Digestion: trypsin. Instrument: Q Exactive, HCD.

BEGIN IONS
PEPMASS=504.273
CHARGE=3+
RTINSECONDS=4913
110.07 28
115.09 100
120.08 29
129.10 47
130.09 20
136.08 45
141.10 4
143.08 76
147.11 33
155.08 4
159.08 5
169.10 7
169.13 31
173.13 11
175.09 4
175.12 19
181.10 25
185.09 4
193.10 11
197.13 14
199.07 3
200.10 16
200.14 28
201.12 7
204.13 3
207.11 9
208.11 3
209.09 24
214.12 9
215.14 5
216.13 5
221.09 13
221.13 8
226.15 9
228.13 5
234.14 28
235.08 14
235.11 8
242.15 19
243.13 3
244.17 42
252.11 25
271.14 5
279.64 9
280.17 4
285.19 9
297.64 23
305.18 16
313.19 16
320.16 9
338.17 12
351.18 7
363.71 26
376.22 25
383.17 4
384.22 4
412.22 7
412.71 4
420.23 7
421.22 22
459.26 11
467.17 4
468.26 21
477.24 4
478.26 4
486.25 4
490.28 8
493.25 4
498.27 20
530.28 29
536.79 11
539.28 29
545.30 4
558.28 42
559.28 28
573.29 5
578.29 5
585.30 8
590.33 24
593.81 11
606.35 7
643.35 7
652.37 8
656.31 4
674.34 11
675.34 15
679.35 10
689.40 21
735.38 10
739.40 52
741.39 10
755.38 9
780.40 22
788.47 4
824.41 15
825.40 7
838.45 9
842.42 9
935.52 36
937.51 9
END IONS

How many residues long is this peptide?
It has 14 residues.

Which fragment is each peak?
110.07	imm. H
129.10	y(1)-H2O
130.09	y(1)-NH3
136.08	imm. Y
147.11	y(1)
208.11	b(2)-H2O
209.09	b(2)-NH3
216.13	y(2)-H2O
234.14	y(2)
279.64	b(5)-H2O 2+
305.18	y(3)
351.18	int VNH
376.22	y(4)
421.22	b(4)-H2O
459.26	y(9)-H2O 2+
468.26	y(9) 2+
498.27	precursor-H2O 3+
536.79	y(10) 2+
539.28	y(5)
558.28	b(5)-H2O
585.30	y(11)-NH3 2+
593.81	y(11) 2+
643.35	y(12) 2+
652.37	y(6)
656.31	b(6)-NH3
674.34	b(13)-NH3 2+
739.40	y(7)
755.38	b(7)-NH3
842.42	b(8)-NH3
935.52	y(9)

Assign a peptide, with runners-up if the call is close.
- QPVNHPVSLYAASK (0.99)